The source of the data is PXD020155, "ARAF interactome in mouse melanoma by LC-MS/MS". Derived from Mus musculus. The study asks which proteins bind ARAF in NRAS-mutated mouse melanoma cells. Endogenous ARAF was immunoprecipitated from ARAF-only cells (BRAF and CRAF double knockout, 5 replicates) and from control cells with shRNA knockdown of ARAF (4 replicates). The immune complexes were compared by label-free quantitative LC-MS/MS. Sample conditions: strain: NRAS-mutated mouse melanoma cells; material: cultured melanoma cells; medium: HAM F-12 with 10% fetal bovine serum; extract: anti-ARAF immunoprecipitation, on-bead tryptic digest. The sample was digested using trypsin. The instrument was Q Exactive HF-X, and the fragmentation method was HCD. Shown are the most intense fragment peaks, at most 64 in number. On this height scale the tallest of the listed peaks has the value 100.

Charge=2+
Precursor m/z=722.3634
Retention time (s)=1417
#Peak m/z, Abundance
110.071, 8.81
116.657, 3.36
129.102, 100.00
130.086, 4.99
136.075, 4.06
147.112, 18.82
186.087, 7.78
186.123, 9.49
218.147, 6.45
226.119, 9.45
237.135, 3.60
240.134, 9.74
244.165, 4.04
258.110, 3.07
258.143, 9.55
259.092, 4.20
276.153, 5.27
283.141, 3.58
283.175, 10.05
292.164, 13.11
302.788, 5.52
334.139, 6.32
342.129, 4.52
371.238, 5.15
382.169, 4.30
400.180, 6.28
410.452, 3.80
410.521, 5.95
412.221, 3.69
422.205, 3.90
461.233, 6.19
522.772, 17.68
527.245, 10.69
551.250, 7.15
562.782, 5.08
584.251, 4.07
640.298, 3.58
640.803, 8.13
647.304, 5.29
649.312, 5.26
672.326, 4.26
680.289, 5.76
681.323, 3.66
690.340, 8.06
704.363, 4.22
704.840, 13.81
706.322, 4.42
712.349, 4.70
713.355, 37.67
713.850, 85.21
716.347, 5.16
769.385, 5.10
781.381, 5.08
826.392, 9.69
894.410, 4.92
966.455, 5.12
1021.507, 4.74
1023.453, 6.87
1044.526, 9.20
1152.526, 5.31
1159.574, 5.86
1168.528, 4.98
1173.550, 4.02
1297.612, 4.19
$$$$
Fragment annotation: 129.102 (y1-H2O); 130.086 (y1-NH3); 147.112 (y1); 186.087 (b2); 258.110 (int. QE); 258.143 (y2-H2O); 276.153 (y2); 382.169 (b4-H2O); 400.180 (b4); 461.233 (y4); 522.772 (y9^2+); 640.298 (b12-H2O^2+); 640.803 (b12-NH3^2+); 647.304 (y6); 649.312 (b12^2+); 713.355 (prec-H2O^2+); 713.850 (prec-NH3^2+); 966.455 (b9-NH3); 1044.526 (y9); 1159.574 (y10); 1297.612 (b12)
ID: QGVDQRLGEGQEK
Confidence: almost certain
Next best: none
Elemental formula: C58H98N20O23
Theoretical neutral mass: 1442.7114 Da
Precursor mass error: +0.6 ppm
Backbone bonds with an ion: 7 of 12
Protein's organism: Mus musculus
Neutral mass: 1442.712 Da